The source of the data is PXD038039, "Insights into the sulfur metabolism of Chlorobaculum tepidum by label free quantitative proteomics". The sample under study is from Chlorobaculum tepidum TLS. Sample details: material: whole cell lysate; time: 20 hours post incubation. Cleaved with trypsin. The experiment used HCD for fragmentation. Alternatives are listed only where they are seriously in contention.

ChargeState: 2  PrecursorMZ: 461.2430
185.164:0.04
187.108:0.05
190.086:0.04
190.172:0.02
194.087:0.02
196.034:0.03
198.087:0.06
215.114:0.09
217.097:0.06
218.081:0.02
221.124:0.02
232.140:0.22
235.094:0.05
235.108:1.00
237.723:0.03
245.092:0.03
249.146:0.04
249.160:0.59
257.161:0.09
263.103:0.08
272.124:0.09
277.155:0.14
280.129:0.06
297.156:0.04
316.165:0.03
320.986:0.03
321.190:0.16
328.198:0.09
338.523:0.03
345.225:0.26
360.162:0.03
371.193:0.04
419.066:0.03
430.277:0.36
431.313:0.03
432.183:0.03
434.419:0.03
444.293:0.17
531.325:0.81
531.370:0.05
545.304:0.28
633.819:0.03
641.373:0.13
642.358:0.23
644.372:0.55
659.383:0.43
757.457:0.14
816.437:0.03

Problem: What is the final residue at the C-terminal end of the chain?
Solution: Arginine, i.e. R.

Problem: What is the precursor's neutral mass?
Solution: A neutral mass of 920.471 Da follows from (m/z − 1.00728) × 2.

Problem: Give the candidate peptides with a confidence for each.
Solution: DFQSVIGR
Reliability: 99%

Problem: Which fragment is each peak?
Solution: a2 at 235.108, y5 at 531.325, y6 at 659.383, y3 at 345.225, y6-NH3 at 642.358, y2 at 232.140, y4 at 444.293, y6-H2O++ at 321.190, y6-H2O at 641.373, y5-H2O++ at 257.161, y2-NH3 at 215.114, y3-NH3 at 328.198, b2 at 263.103, int(SV) at 187.108, b2-H2O at 245.092
Likely also present: YLVDGVVR, 2+, precursor 460.76. Ions: b2 at 277.155, y4 at 430.277, y5 at 545.304, y6 at 644.372, y7 at 757.457